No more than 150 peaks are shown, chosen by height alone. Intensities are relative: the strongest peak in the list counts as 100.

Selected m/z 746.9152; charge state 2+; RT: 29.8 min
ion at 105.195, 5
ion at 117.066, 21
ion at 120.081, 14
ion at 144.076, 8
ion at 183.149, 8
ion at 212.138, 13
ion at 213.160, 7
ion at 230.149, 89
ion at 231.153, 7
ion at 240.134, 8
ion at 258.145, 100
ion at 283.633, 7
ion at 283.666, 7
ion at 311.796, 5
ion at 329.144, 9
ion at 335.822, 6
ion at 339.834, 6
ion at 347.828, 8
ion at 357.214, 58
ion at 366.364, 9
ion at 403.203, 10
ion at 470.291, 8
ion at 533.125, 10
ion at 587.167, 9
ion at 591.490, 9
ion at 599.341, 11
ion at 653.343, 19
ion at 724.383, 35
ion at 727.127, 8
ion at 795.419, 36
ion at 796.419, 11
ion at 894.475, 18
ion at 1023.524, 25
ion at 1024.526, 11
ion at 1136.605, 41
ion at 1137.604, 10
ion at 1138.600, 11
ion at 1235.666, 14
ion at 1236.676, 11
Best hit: [+57.0215]-SLVLEVAAHLGGNR, moderate
Fragment annotation: 403.20 [y4], 653.34 [y6], 724.38 [y7], 795.42 [y8], 894.48 [y9], 1023.52 [y10], 1136.61 [y11], 1235.67 [y12], 258.15 [b2], 357.21 [b3], 470.29 [b4], 599.34 [b5], 240.13 [b2-H2O], 117.07 [a1], 230.15 [a2], 213.16 [int LV], 231.15 [a2 M+1], 796.42 [y8 M+1], 1024.53 [y10 M+1], 1137.60 [y11 M+1], 1138.60 [y11 M+2], 1236.68 [y12 M+1]

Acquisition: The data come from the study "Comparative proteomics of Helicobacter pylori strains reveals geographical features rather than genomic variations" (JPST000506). Conditions of this sample: organism: Helicobacter pylori. Protein digestion was performed with trypsin.